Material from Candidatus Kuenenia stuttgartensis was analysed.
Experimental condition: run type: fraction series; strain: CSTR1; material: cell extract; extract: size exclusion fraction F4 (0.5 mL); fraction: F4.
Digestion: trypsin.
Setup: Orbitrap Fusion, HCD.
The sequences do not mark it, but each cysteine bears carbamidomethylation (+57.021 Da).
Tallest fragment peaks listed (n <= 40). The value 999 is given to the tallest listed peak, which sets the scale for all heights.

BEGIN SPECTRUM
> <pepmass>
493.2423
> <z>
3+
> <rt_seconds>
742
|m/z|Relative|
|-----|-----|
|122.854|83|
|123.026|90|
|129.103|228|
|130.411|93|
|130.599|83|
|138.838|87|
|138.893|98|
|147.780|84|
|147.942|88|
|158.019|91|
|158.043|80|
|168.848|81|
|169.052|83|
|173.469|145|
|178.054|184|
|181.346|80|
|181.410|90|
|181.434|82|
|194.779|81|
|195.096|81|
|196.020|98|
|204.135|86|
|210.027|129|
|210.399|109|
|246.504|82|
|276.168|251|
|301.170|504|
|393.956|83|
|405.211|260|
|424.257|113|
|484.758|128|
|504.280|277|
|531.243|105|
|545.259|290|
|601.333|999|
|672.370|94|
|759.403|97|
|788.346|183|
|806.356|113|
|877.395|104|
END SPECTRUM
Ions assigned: 276.17 [y2]; 405.21 [y3]; 504.28 [y4]; 601.33 [y5]; 301.17 [y5++]; 672.37 [y6]; 759.40 [y7]; 531.24 [b5]; 806.36 [b8]; 877.40 [b9]; 788.35 [b8-H2O]
Candidates:
* KSGEETSSAPVETR	99%
Precursor mass error: -0.4 ppm
Neutral mass: 1476.705 Da
Specificity: one end was not made by the enzyme